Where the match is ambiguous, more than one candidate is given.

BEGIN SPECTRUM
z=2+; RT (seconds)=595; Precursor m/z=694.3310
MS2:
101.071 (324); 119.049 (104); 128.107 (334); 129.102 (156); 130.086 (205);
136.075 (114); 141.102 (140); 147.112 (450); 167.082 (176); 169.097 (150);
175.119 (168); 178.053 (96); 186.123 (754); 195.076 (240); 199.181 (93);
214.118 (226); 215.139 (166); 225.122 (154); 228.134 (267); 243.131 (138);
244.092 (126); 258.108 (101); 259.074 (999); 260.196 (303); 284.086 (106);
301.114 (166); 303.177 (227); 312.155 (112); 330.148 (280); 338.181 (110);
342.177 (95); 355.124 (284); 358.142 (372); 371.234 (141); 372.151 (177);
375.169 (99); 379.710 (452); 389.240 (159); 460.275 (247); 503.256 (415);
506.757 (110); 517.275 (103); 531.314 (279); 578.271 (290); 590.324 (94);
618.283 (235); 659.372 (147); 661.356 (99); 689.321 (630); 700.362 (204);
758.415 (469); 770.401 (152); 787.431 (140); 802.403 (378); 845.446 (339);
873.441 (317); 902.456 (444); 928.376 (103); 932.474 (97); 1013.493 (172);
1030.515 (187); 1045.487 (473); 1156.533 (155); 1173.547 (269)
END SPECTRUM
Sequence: (-17.03)-QM(+15.99)VQDQQAAEIK (99%)
Cleavages seen: 10 of 11
Measured neutral mass: 1386.647 Da
Fragment annotation: 147.112 = y1 | 260.196 = y2 | 389.240 = y3 | 460.275 = y4 | 531.314 = y5 | 659.372 = y6 | 787.431 = y7 | 902.456 = y8 | 1030.515 = y9 | 259.074 = b2 | 358.142 = b3 | 928.376 = b8 | 129.102 = y1-H2O | 130.086 = y1-NH3 | 770.401 = y7-NH3 | 1013.493 = y9-NH3 | 506.757 = y9-H2O(2+) | 195.076 = b2-CH4SO | 330.148 = a3 | 372.151 = int. QDQ | 375.169 = int. M(+15.99)VQ | 101.071 = Q immonium

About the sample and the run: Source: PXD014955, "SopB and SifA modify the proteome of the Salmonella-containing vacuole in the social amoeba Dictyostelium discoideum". The study covers Dictyostelium discoideum and Salmonella enterica subsp. enterica serovar Typhimurium str. 14028S. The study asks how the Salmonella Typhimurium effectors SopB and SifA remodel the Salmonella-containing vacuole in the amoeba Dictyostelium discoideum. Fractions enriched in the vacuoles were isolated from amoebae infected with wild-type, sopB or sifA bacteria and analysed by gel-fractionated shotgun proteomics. Conditions of this sample: fraction: gel slice 1. The protein sample was treated with trypsin for digestion. Measured on Q Exactive (HCD).